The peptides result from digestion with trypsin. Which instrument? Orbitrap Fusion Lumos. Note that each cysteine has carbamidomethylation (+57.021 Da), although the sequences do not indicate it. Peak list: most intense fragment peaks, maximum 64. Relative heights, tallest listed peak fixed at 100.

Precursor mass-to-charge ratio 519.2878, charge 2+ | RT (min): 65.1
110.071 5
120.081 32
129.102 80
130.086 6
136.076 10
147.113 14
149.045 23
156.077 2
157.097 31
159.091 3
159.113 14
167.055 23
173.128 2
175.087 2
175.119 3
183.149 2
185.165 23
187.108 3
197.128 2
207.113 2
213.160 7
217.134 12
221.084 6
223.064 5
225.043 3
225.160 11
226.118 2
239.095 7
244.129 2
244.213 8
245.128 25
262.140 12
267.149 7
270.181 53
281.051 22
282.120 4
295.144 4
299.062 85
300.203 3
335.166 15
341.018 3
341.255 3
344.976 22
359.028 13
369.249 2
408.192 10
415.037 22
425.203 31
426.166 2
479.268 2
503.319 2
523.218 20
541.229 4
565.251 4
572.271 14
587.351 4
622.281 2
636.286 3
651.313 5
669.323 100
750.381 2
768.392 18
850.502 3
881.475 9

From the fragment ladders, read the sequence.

From precursor m/z 519.2878 and charge 2+, the neutral mass comes to 1036.561 Da.

From a start of water plus a proton (19.018), the y ions read from the C-terminal end:
y1 147.113: +128.095 = K
y2 262.140: +115.027 = D
y3 425.203: +163.063 = Y
y4 572.271: +147.068 = F
y5 669.323: +97.052 = P
y6 768.392: +99.069 = V
y7 881.475: +113.083 = L/I
From the final y ion to the whole peptide (MH+): 156.09 = a gap that fits R, or G + V (order open)

b series from the N-terminal end, starting value H+ (1.007):
b 157.097: +156.090 = a gap that fits R, or G + V (order open)
b 270.181: +113.084 = L/I
b 369.249: +99.068 = V

Putting the steps together: <156.090>LVPFYDK. This is not a full sequence. Each L may be isoleucine.

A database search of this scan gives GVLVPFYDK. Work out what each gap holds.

156.090: GV, 156.090 by calculation
Its calculated mass is 1036.559 Da, and the precursor gives 1036.561.

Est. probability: 0.99
Peak labels: 120.081 = immonium F | 129.102 = a2 | 130.086 = y1-NH3 | 136.076 = immonium Y | 147.113 = y1 | 157.097 = b2 | 185.165 = int VL-CO | 197.128 = int VP | 213.160 = int VL | 217.134 = int PF-CO | 244.129 = y2-H2O | 245.128 = int PF | 262.140 = y2 | 270.181 = b3 | 335.166 = y5^2+ | 341.255 = a4 | 369.249 = b4 | 408.192 = int PFY | 425.203 = y3 | 426.166 = int FYD | 523.218 = int PFYD | 572.271 = y4 | 651.313 = y5-H2O | 669.323 = y5 | 750.381 = y6-H2O | 768.392 = y6 | 881.475 = y7